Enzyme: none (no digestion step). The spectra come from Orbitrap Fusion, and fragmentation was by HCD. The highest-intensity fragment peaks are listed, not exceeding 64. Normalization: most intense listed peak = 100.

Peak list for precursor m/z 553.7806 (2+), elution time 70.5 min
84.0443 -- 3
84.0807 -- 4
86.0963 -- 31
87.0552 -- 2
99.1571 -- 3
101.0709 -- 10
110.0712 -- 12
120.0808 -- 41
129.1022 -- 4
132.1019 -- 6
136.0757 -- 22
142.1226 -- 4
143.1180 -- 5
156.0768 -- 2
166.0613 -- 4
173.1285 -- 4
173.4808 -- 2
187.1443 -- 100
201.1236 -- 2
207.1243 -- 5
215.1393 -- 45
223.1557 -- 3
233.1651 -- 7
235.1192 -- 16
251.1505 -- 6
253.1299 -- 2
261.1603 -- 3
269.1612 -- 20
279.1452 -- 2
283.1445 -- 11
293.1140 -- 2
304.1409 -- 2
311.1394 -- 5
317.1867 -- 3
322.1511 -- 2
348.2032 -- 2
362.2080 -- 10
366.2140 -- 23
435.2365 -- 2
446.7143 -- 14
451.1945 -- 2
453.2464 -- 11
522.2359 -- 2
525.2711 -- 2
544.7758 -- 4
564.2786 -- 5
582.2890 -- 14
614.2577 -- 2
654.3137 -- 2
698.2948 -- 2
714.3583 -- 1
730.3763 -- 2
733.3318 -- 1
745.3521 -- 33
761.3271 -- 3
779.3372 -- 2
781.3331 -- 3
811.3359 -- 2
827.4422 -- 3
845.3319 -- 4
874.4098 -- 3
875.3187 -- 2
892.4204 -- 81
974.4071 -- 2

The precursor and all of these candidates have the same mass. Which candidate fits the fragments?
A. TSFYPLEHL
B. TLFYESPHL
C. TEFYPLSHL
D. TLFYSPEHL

Selected: B, TLFYESPHL. For the b and y ions, the match counts are 2 for A, 12 for B, 2 for C and 9 for D.

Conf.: 99%
Explained peaks: 187.1443: a2, 892.4204: y7, 215.1393: b2, 120.0808: immonium F, 745.3521: y6, 86.0963: immonium L/I, 366.2140: y3, 136.0757: immonium Y, 269.1612: y2, 235.1192: internal-PH, 582.2890: y5, 446.7143: y7 2+, 110.0712: immonium H, 283.1445: internal-FY-CO, 453.2464: y4, 362.2080: b3, 233.1651: internal-LF-CO, 251.1505: y2-H2O, 132.1019: y1, 564.2786: y5-H2O, 207.1243: internal-PH-CO, 311.1394: internal-FY, 544.7758: precursor-H2O 2+, 84.0443: immonium E-H2O, 261.1603: internal-LF, 874.4098: y7-H2O, 348.2032: y3-H2O, 525.2711: b4, 654.3137: b5, 322.1511: internal-SPH, 451.1945: internal-ESPH, 293.1140: internal-YE, 304.1409: internal-SPH-H2O, 435.2365: y4-H2O